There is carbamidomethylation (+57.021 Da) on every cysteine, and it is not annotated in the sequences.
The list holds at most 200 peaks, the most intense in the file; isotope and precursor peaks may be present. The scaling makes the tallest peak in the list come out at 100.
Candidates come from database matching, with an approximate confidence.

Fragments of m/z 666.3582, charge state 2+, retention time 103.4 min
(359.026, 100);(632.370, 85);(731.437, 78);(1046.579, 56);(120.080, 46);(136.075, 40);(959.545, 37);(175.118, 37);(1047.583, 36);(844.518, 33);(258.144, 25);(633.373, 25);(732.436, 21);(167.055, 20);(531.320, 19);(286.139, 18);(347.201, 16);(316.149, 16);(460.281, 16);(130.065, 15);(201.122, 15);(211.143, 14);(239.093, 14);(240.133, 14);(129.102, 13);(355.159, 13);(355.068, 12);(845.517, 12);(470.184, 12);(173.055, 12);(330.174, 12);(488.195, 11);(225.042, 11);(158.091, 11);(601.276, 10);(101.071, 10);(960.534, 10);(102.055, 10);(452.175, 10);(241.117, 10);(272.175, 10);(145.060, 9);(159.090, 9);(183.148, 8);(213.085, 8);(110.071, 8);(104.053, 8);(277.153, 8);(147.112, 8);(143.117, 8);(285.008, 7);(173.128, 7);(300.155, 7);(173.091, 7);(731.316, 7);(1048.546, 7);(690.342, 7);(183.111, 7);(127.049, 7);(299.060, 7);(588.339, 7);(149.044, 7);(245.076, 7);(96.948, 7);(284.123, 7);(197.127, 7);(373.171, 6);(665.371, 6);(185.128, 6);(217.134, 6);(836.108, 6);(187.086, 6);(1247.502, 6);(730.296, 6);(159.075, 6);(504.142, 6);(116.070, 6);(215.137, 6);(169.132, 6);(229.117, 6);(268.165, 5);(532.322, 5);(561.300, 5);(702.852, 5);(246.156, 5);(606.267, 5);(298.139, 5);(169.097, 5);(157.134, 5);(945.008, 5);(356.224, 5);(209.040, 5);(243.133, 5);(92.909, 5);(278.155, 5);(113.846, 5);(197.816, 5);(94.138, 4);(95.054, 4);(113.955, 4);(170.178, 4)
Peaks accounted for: 175.12 is y_1 +R, 246.16 is y_2 +A, 347.20 is y_3 +T, 460.28 is y_4 +L, 531.32 is y_5 +A, 632.37 is y_6 +T, 731.44 is y_7 +V, 844.52 is y_8 +L, 959.55 is y_9 +D, 1046.58 is y_10 +S, 173.06 is b_2 +N(+0.98)G, 286.14 is b_3 +L, 373.17 is b_4 +S, 488.20 is b_5 +D, 601.28 is b_6 +L, 158.09 is y_1-NH3, 330.17 is y_3-NH3, 355.16 is b_4-H2O, 470.18 is b_5-H2O, 145.06 is a_2, 258.14 is a_3, 157.13 is int. AL-CO, 173.09 is int. TA, 173.13 is int. LS-CO, 183.11 is int. LS-H2O, 185.13 is int. AL, 197.13 is int. LT-H2O, 201.12 is int. LS, 215.14 is int. LT, 229.12 is int. DL, 298.14 is int. LSD-H2O, 316.15 is int. LSD, 532.32 is y_5 M+1, 633.37 is y_6 M+1, 732.44 is y_7 M+1, 845.52 is y_8 M+1, 1047.58 is y_10 M+1
Likeliest peptide: N(+0.98)GLSDLVTALTAR
Assignment confidence: 98%
Formula: C56H98N16O21
Precursor error: -5.6 ppm
Backbone bonds with an ion: 11 of 12
Protein match: Coproporphyrinogen III oxidase (hemY, A0A0K2G9A8)
Organism: Nitrospira moscoviensis

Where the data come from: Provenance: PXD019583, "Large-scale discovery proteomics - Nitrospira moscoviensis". Organism of origin: Nitrospira moscoviensis. Experimental condition: run type: fraction series; strain: M-1; genome: NZ_CP011801.1; material: cells; medium: NOB mineral salts medium with nitrite; setting: membrane bioreactor, steady state; extract: soluble protein fraction, high pH reversed-phase fractionated; fraction: high pH fraction 6. Enzymatic digestion was performed using trypsin. Mass spectrometer: Q Exactive.